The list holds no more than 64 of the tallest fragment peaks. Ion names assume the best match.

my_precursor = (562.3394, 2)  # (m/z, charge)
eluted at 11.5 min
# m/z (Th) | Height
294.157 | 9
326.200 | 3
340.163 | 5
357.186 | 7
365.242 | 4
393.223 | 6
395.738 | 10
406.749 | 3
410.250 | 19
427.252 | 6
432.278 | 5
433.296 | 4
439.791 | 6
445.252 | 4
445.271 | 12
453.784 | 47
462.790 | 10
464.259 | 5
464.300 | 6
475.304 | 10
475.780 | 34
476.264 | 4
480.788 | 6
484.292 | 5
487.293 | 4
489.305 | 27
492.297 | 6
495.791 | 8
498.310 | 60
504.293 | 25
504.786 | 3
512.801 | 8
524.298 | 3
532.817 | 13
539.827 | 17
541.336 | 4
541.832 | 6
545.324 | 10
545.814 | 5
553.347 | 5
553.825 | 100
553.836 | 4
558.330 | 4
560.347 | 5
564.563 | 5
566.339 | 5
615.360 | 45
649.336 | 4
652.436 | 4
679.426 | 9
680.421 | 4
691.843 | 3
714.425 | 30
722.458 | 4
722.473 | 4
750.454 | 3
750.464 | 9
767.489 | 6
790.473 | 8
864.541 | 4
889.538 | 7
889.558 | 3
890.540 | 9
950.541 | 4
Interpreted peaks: 445.252 [y4]; 558.330 [y5 +L]; 615.360 [y6 +G]; 714.425 [y7 +V]; 484.292 [y9^2 +PR]; 512.801 [y10^2 +G]; 410.250 [b4]; 566.339 [b6 +VG]; 679.426 [b7 +L]; 750.464 [b8 +A]; 453.784 [b9^2 +R]; 489.305 [b10^2 +A]; 357.186 [y3-NH3]; 427.252 [y8-NH3^2]; 950.541 [y9-NH3]; 475.780 [y9-NH3^2]; 504.293 [y10-NH3^2]; 393.223 [b4-NH3]; 492.297 [b5-NH3]; 889.538 [b9-NH3]; 445.271 [b9-NH3^2]; 480.788 [b10-NH3^2]; 553.825 [p-NH3^2]
Top hit: VGPRVGLARAQ
P(correct): 99%
PTMs: none | Elemental formula: C48H86N18O13 | Precursor mass error: +1.8 ppm | Matched intensity: 59% | Backbone bonds with an ion: 9 of 10 | Protein: Napsin-A (Napsa, O09043) | Organism: Mus musculus | Precursor neutral mass: 1122.664 Da

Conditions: Sample from Mus musculus. Experimental condition: material: kidney; extract: endogenous peptide extract. Take into account that no protease digestion was applied to these peptides. Instrument | timsTOF HT.